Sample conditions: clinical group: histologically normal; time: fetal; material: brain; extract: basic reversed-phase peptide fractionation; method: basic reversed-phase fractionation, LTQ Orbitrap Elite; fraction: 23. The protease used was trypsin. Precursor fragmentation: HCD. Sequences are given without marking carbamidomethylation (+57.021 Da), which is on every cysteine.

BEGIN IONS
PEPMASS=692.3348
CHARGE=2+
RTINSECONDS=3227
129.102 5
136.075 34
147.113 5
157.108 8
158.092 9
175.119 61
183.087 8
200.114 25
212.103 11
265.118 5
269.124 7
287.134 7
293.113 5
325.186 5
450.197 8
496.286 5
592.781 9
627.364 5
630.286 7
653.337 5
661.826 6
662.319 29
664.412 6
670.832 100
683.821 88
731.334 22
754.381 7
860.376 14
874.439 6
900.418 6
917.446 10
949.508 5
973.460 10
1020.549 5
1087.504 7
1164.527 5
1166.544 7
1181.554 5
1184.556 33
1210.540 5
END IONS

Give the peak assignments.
{"y1+ +R": 175.119, "y4+ +YYE": 630.286, "y5+ +T": 731.334, "y6+ +E": 860.376, "y7+ +L": 973.460, "y8+ +N": 1087.504, "y9+ +P": 1184.556, "y9++": 592.781, "b1+ +[Carbamyl]-R": 200.114, "b5+": 653.337, "b6+ +T": 754.381, "b7+ +Y": 917.446, "y1-H2O+": 157.108, "y1-NH3+": 158.092, "y2-NH3+": 287.134, "y3-NH3+": 450.197, "y9-H2O+": 1166.544, "b7-NH3+": 900.418, "parent-NH3++": 683.821, "int(PN)": 212.103, "int(TY)": 265.118, "int(YE)": 293.113, "int(PNL)": 325.186, "immonium Y": 136.075}

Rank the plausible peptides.
* [Carbamyl]-RPNLETYYER (confidence 0.99)

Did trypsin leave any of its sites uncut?
No missed cleavages.